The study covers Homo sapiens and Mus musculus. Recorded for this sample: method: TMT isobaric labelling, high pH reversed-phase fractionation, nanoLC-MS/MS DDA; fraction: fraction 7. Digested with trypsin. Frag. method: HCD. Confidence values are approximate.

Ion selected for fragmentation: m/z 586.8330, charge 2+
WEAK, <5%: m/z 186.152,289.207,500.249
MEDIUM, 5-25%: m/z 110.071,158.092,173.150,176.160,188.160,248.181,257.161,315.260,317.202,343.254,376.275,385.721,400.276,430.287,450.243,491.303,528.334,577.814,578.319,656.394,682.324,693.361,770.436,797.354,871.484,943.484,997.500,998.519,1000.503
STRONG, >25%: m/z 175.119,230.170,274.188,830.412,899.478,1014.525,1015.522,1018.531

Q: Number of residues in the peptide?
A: It has 8 residues.

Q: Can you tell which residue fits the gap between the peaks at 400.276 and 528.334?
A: The observed gap, 128.058, agrees with the residue mass of glutamine (Q), 128.059.

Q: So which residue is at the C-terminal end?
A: Arginine, i.e. R.

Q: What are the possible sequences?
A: [+229.1629]-IGQQNEVR (prob. 99%)

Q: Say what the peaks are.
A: {"y1-NH3": 158.092, "y1": 175.119, "cleaved tag": 230.170, "y2-NH3": 257.161, "y2": 274.188, "a1": 315.260, "b1": 343.254, "b2": 400.276, "y4-NH3": 500.249, "b3": 528.334, "precursor-NH3^2+": 578.319, "b4": 656.394, "b5": 770.436, "y7": 830.412, "a6": 871.484, "b6": 899.478}

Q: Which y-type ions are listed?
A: y1, y2 and y7.

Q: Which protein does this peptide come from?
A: SWI/SNF-related matrix-associated actin-dependent regulator of chromatin subfamily A member 2 (SMARCA2, P51531, Homo sapiens), residues 1163 to 1170 (shared; other genes: 3).

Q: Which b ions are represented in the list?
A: b1, b2, b3, b4, b5 and b6.